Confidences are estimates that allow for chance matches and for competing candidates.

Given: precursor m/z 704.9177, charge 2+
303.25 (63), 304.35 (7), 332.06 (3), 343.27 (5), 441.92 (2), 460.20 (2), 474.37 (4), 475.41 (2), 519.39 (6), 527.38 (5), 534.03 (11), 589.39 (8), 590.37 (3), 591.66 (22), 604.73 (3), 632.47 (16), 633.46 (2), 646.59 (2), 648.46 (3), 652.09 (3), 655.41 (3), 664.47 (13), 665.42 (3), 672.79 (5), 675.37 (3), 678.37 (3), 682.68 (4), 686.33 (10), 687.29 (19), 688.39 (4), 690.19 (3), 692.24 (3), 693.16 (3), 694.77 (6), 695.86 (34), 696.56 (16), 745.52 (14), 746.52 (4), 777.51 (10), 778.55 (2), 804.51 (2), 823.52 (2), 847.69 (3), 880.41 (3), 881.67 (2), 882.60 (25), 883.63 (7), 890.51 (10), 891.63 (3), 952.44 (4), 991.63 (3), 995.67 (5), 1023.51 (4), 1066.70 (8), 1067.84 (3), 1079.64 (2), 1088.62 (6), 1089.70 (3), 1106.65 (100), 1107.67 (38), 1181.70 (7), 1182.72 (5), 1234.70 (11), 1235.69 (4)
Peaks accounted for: b10 (1106.65), y2 (303.25), b10+i (1107.67), precursor-18^2 (695.86), y7 (882.60), y10^2 (591.66), y5 (632.47), y6 (745.52), b6 (664.47), y9^2 (534.03), b11 (1234.70), b7 (777.51), b8 (890.51), y9 (1066.70), y7+i (883.63), y10 (1181.70), b10-18 (1088.62), y4 (519.39), y8 (995.67), b3 (343.27), b5 (527.38), y10+i (1182.72), y6+i (746.52), b11+i (1235.69), y9+i (1067.84), b8+i (891.63), b9 (991.63), b6+i (665.42), y11^2 (655.41), b7+i (778.55), y5+i (633.46), y7^2 (441.92)
Peptide call: VKDALHLLTDKR
Probability correct: 99%
Modified residues: none
Calculated monoisotopic mass: 1407.8198 Da
Explained intensity: 76%
Organism: Bacteroides thetaiotaomicron
Order taken from the database: none

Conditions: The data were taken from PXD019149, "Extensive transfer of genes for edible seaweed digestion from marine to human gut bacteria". Sampled organism(s): Bacteroides thetaiotaomicron. Bacteroides thetaiotaomicron strain 3731 was grown on seaweed-derived carrageenan or galactose as the sole carbon source, in triplicate. Soluble, secreted and membrane proteomes were enriched and analysed by LC-MS/MS to find proteins used in seaweed polysaccharide degradation. Experimental condition: strain: 3731. Enzymatic digestion was performed using trypsin. Setup: LTQ Orbitrap Classic, CID. The fragment scans are low resolution (about ±0.5 m/z).